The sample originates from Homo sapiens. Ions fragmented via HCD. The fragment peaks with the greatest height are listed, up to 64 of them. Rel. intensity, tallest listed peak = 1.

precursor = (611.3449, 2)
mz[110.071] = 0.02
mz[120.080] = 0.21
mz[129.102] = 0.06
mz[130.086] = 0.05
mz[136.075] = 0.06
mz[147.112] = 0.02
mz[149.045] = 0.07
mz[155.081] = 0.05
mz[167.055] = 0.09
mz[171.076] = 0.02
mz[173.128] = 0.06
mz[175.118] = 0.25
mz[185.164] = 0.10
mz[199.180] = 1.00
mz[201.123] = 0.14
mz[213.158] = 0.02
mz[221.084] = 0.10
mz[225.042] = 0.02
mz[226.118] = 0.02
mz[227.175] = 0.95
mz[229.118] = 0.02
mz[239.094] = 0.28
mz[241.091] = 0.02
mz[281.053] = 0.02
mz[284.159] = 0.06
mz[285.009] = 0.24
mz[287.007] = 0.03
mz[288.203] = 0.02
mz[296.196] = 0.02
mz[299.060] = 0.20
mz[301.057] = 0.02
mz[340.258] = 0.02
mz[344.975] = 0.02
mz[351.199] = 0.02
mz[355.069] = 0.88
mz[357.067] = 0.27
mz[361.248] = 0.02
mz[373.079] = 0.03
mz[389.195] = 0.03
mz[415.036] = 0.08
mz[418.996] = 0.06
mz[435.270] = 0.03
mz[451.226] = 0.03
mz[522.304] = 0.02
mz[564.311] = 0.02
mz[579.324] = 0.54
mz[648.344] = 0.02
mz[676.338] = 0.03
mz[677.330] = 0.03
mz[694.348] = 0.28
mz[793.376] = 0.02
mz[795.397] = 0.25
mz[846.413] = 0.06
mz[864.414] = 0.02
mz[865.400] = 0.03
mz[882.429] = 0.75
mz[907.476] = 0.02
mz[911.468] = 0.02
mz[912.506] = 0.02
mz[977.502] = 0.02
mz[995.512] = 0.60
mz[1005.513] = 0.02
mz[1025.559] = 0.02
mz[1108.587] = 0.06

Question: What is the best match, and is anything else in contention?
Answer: ILISTN[Deamidated]GSFIR (99%)

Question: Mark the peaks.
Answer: 120.080 -> immonium F, 173.128 -> IS-CO internal, 175.118 -> y(1), 199.180 -> a(2), 201.123 -> IS internal, 227.175 -> b(2), 288.203 -> y(2), 340.258 -> b(3), 389.195 -> y(7)-H2O++, 435.270 -> y(3), 522.304 -> y(4), 579.324 -> y(5), 676.338 -> y(6)-H2O, 694.348 -> y(6), 795.397 -> y(7), 864.414 -> y(8)-H2O, 865.400 -> y(8)-NH3, 882.429 -> y(8), 977.502 -> y(9)-H2O, 995.512 -> y(9), 1108.587 -> y(10)